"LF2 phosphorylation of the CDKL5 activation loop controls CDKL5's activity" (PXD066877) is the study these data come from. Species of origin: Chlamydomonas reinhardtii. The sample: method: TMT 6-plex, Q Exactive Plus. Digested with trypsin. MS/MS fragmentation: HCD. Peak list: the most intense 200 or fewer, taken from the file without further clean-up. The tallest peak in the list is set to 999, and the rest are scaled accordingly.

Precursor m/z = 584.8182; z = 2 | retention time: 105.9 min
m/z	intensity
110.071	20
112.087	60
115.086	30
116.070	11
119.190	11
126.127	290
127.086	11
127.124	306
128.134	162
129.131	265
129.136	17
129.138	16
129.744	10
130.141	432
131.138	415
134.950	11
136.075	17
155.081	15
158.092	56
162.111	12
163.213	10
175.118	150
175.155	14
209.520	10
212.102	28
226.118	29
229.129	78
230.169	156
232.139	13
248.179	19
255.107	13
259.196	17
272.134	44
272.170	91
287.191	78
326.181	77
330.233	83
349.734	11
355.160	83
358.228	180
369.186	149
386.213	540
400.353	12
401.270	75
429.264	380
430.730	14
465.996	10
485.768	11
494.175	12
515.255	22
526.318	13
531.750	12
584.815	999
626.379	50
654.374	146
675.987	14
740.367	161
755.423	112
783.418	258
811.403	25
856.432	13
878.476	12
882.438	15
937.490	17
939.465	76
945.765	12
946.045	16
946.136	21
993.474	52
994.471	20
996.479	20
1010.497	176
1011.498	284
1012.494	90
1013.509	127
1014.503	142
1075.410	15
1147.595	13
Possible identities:
#1 [TMT6plex]-GAAPQEPGGR (very strong, 99%)
Monoisotopic mass: 1167.6199 Da; Matched intensity: 78%; Bond coverage: 8 of 9; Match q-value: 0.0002; Source protein: Uncharacterized protein (CHLRE_12g545550v5, A0A2K3D6J3); Observed mass: 1167.622 Da; Order not shown by the fragments: P7-G8
Peaks accounted for: 112.087 is imm(R-NH3); 126.127 is reporter ion; 127.086 is PG-CO internal; 127.124 is reporter ion; 128.134 is reporter ion; 129.131 is reporter ion; 129.136 is reporter ion; 129.138 is reporter ion; 130.141 is reporter ion; 131.138 is reporter ion; 155.081 is PG internal; 158.092 is y1-NH3; 175.118 is y1; 212.102 is PGG internal; 226.118 is PQ internal; 230.169 is tag ion; 232.139 is y2; 259.196 is a1; 272.134 is y3-NH3; 287.191 is b1; 330.233 is a2; 355.160 is PQE internal; 358.228 is b2; 369.186 is y4-NH3; 386.213 is y4; 401.270 is a3; 429.264 is b3; 515.255 is y5; 526.318 is b4; 584.815 is parent^2+; 626.379 is a5; 654.374 is b5; 740.367 is y7; 755.423 is a6; 783.418 is b6; 811.403 is y8; 882.438 is y9; 937.490 is b8